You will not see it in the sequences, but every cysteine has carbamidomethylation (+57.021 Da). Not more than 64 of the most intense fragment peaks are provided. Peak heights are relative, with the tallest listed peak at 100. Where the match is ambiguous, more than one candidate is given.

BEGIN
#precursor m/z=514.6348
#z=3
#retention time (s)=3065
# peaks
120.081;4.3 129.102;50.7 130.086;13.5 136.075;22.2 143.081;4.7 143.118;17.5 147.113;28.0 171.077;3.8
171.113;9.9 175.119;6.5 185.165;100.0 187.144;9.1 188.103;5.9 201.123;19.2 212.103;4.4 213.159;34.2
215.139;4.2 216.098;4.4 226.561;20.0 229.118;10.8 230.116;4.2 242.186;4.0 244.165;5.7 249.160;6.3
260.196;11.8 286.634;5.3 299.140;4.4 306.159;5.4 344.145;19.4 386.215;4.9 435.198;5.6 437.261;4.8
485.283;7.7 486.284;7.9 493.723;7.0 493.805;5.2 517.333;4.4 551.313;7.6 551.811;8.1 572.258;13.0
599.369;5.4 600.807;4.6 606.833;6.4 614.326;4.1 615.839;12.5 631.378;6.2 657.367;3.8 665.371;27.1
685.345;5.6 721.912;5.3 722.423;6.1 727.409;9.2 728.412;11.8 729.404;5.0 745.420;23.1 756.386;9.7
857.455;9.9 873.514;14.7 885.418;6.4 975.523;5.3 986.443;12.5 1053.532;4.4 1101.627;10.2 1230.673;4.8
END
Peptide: VIVEDLKNNGSLIK (0.99)
PTMs: none
Explained intensity: 62%
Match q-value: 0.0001
Ions assigned: 185.17 [a2], 129.10 [y1-H2O], 213.16 [b2], 147.11 [y1], 665.37 [y12++], 745.42 [y7], 344.15 [VED internal], 201.12 [SL internal], 873.51 [y8], 130.09 [y1-NH3], 615.84 [y11++], 260.20 [y2], 229.12 [VE internal], 1101.63 [y10], 727.41 [y7-H2O], 187.14 [y3++], 551.81 [y10++ 13C], 551.31 [y10++], 606.83 [y11-H2O++], 631.38 [y6], 721.91 [y13++], 493.81 [y9++], 1230.67 [y11], 437.26 [y8++], 517.33 [y5], 242.19 [y2-H2O]
Probable second peptide in the scan: NTQTITEALHEMR (3+), giving 175.12 [y1], 216.10 [b2], 306.16 [y2], 572.26 [y4], 685.35 [y5], 756.39 [y6], 885.42 [y7]

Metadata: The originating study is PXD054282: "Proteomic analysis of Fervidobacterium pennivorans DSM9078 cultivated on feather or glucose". Organism: Fervidobacterium pennivorans DSM 9078. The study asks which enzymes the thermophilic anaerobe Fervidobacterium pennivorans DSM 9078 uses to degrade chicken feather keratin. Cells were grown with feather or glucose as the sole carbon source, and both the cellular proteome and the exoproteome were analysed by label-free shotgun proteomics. The sample: strain: DSM 9078; genome: CP003260. Digestion enzyme: trypsin. Instrument used: Orbitrap Exploris 480.